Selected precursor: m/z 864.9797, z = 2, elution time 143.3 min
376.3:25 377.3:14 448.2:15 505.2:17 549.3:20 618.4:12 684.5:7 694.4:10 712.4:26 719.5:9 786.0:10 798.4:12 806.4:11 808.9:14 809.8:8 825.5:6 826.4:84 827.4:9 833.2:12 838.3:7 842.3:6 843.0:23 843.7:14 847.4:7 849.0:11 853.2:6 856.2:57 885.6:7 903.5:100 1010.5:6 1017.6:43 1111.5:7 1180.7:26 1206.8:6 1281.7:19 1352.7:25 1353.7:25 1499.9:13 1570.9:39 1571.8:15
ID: (+229.16)-FATYNPSTLEK(+229.16) (confidence 0.99)
Modified residues: a TMT 6/10/11-plex tag on the N-terminus and a TMT 6/10/11-plex tag on K11
Molecular formula: C74[13C]8H127N15[15N]2O23
Calculated mass: 1727.9500 Da
Explained intensity: 69%
Bonds covered: 10 of 10
Order taken from the database: none
Assigned peaks:
  376.3 y1
  448.2 b2
  505.2 y2
  549.3 b3
  618.4 y3
  684.5 a4
  694.4 b4-H2O
  712.4 b4
  719.5 y4
  806.4 y5
  826.4 b5
  827.4 b5+i
  856.2 parent-H2O^2
  885.6 y6-H2O
  903.5 y6
  1010.5 b7
  1017.6 y7
  1111.5 b8
  1180.7 y8
  1206.8 b9-H2O
  1281.7 y9
  1352.7 y10

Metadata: The biological source of the sample is Rattus norvegicus. Recorded for this sample: strain: Han Wistar (RjHan:WI); time: 12 weeks on diet; diet: CDAA and CSAA animals mixed in one TMT plex. For digestion, trypsin was used. Which instrument and fragmentation? Orbitrap Fusion Lumos and CID. Low-resolution MS/MS; allow 0.5 m/z on fragment masses.